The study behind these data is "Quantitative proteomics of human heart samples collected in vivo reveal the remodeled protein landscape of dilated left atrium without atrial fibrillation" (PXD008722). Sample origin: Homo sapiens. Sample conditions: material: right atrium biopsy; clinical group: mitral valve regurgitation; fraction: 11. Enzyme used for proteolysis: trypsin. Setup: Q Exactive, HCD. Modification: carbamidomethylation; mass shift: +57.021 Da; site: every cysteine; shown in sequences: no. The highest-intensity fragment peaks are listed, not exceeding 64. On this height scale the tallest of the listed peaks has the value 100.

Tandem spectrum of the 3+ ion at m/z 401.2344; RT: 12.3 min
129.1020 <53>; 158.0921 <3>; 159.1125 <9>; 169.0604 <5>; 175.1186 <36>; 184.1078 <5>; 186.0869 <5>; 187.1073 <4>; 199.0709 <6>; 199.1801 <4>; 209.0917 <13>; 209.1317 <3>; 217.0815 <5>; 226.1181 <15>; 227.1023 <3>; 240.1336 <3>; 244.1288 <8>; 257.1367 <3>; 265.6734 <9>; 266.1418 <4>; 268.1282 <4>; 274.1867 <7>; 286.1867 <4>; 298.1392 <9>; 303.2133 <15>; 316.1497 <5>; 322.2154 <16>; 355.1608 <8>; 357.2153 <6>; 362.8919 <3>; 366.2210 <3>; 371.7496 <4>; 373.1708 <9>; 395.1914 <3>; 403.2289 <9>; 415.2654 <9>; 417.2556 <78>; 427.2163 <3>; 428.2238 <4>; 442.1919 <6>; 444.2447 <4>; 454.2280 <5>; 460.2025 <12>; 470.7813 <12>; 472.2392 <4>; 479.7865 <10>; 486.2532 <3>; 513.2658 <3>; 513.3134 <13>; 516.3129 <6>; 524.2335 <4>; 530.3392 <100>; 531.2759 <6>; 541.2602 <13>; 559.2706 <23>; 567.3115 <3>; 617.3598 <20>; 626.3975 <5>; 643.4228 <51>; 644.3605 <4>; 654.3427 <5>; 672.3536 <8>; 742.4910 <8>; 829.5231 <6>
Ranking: {"DKESVLLNKR": "99%"}
Elemental formula: C51H92N16O17
Error: -1.1 ppm
Explained intensity: 75%
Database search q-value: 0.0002
Protein's organism: Homo sapiens
Observed mass: 1200.681 Da
Order not fixed by the main ion series: none
Annotation:
ion	m/z
y1-NH3	158.09
internal SV-CO	159.11
y1	175.12
internal SV	187.11
internal ES-H2O	199.07
y3++	209.13
internal ES	217.08
b2-H2O	226.12
b2-NH3	227.10
b2	244.13
y4++	265.67
y2-NH3	286.19
internal ESV-H2O	298.14
y2	303.21
internal ESV	316.15
y5++	322.22
b3-H2O	355.16
y9+++	362.89
y6++	371.75
b3	373.17
y7++	415.27
y3	417.26
b4-H2O	442.19
internal KESV	444.24
b4	460.20
y8-H2O++	470.78
y8++	479.79
y4-NH3	513.31
y4	530.34
a5	531.28
b5-H2O	541.26
b5	559.27
y5-NH3	626.40
y5	643.42
a6	644.36
b6-H2O	654.34
b6	672.35
y6	742.49
y7	829.52